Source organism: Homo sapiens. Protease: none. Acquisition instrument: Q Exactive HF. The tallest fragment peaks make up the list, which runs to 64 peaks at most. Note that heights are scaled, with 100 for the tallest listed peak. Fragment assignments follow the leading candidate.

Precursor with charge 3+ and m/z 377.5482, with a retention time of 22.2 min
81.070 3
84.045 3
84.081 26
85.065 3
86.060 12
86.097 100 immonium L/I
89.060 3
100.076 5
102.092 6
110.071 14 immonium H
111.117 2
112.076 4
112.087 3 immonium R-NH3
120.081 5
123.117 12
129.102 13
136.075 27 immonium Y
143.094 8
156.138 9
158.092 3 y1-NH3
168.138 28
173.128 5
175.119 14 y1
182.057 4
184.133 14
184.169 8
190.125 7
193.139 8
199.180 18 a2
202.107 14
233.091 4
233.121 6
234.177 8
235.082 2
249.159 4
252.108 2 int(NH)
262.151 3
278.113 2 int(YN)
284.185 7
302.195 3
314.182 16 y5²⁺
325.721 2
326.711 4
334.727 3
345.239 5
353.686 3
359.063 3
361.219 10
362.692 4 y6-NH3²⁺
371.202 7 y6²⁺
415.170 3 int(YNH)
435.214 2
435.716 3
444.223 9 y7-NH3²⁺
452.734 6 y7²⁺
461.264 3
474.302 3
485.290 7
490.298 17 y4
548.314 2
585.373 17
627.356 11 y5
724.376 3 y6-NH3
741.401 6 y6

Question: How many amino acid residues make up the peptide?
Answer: 9 amino acid residues.

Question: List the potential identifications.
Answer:
- LIYNHITTR - 0.99

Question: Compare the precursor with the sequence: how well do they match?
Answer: A theoretical m/z of 377.5487 puts the error at -1.4 ppm.

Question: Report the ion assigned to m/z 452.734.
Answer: For m/z 452.734, the assignment is y7²⁺: the last 7 residues (YNHITTR), charge 2+.